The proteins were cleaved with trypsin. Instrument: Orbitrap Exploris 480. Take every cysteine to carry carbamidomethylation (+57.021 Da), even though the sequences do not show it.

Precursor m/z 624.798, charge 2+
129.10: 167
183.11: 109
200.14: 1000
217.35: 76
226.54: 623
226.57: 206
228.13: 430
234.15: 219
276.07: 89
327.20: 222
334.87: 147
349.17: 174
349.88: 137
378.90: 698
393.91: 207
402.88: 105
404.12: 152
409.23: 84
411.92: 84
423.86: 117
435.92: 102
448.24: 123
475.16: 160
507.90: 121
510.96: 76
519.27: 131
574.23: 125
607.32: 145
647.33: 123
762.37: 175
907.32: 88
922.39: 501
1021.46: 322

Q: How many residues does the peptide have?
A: Its length is 11 residues.

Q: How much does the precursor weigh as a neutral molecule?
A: Take the m/z, subtract 1.00728, multiply what remains by 2, and you get 1247.581 Da.

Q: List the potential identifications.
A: NLVCDQAVDSK, confident, 99%

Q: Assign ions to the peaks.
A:
129.10,y1-H2O
200.14,a2
228.13,b2
234.15,y2
276.07,int CD
327.20,b3
349.17,y3
404.12,int CDQ
448.24,y4
475.16,int CDQA
519.27,y5
647.33,y6
762.37,y7
922.39,y8
1021.46,y9